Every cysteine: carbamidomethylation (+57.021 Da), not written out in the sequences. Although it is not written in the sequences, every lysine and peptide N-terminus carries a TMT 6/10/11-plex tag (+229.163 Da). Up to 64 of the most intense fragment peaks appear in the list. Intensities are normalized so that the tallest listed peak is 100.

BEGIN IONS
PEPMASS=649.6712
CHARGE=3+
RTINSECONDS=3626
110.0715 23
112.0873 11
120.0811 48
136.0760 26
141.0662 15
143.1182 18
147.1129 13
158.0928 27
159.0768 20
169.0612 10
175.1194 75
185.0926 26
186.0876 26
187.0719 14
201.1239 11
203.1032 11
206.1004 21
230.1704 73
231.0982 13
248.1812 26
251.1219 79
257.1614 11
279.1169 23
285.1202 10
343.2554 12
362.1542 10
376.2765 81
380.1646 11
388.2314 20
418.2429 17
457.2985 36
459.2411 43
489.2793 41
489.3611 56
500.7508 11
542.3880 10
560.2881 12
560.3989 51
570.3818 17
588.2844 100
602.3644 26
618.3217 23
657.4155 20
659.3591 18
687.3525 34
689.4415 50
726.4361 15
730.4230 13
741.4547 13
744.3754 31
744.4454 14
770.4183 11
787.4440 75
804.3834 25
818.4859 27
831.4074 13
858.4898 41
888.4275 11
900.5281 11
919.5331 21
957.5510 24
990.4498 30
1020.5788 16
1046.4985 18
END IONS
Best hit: LNLSSNVGEGEAEGSVR, probability 98%
Modified residues: only the fixed ones
Molecular formula: C77[13C]4H136N23[15N]O31
Theoretical neutral mass: 1945.9908 Da
Mass error: +0.5 ppm
Intensity explained: 28%
Backbone bonds with an ion: 11 of 16
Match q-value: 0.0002
Order not shown by the fragments: G8-E9, G10-E11, A12-E13, G14-V16
Fragment ions: imm(R-NH3) at 112.0873; y1-NH3 at 158.0928; y1 at 175.1194; cleaved tag at 230.1704; y2-NH3 at 257.1614; b1 at 343.2554; y4 at 418.2429; b2 at 457.2985; a3 at 542.3880; b3 at 570.3818; y6 at 618.3217; b4 at 657.4155; b5-H2O at 726.4361; b5 at 744.4454; y8 at 804.3834; b6 at 858.4898; b7 at 957.5510; y10 at 990.4498

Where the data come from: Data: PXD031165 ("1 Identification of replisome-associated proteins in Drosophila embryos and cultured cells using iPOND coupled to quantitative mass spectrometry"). Material from Drosophila melanogaster was analysed. Enzyme: trypsin. Which fragmentation method? HCD.